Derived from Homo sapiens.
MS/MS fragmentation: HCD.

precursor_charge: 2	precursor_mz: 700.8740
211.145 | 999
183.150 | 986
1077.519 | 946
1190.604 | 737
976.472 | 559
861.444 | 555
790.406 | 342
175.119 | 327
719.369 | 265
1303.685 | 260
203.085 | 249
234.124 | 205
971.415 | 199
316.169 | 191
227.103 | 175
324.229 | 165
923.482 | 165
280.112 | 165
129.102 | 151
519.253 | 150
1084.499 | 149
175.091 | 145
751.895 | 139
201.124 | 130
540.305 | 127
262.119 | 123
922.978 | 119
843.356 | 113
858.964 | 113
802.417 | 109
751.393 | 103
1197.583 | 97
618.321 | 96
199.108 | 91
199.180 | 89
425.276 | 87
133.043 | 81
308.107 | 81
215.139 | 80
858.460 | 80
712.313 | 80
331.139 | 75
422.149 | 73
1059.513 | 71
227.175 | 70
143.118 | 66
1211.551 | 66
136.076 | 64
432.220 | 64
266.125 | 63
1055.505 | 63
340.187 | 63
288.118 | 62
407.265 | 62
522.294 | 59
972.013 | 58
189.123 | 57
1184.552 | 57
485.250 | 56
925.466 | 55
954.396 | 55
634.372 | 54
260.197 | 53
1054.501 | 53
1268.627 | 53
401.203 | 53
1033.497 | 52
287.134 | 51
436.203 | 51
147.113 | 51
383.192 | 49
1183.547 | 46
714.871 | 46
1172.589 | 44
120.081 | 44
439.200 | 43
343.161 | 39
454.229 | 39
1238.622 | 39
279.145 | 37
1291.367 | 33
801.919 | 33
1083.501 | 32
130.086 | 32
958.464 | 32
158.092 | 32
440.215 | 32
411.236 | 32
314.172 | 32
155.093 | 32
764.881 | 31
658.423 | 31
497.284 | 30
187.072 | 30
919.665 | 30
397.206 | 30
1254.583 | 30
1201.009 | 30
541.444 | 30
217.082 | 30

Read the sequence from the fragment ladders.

The precursor ion at m/z 700.8740 carries charge 2+, so its neutral mass is 1399.733 Da.

y series read C-terminus first; origin at water plus a proton (19.018):
y1 175.119: +156.101 = R
y? 432.220: +257.101 = a gap (could be A + W, or C(+57.02) + P, or E + Q, in either order)
y? 519.253: +87.033 = S
y? 618.321: +99.068 = V
y? 719.369: +101.048 = T
y? 790.406: +71.037 = A
y? 861.444: +71.038 = A
y? 976.472: +115.028 = D
y? 1077.519: +101.047 = T
y? 1190.604: +113.085 = L/I
y? 1303.685: +113.081 = L/I
From the last y ion to the whole peptide (MH+): 97.06 = P

b-ion ladder, read starting at the N-terminus, from a single proton (1.007):
b2 211.145: +210.138 = a gap (could be L/I + P, in either order)
b3 324.229: +113.084 = L/I
b4 425.276: +101.047 = T
b5 540.305: +115.029 = D

So far the sequence reads PLLTDAATVS<gap 257.101>R, with masses in place of the unread parts. I and L are not distinguished.

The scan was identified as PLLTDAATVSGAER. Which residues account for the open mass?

257.101 = GAE (calculated 257.101)
Peptide mass: 1399.731 Da (calculated).

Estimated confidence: 0.99
Matched peaks: 158.092 [y1-NH3] | 175.119 [y1] | 183.150 [a2] | 187.072 [int DA] | 199.180 [int LL-CO] | 201.124 [int TV] | 211.145 [b2] | 215.139 [int LT] | 217.082 [int TD] | 227.175 [int LL] | 287.134 [y2-NH3] | 288.118 [int TDA] | 324.229 [b3] | 401.203 [int LTDA] | 407.265 [b4-H2O] | 425.276 [b4] | 432.220 [y4] | 519.253 [y5] | 522.294 [b5-H2O] | 540.305 [b5] | 618.321 [y6] | 719.369 [y7] | 790.406 [y8] | 861.444 [y9] | 958.464 [y10-H2O] | 976.472 [y10] | 1059.513 [y11-H2O] | 1077.519 [y11] | 1172.589 [y12-H2O] | 1190.604 [y12] | 1303.685 [y13]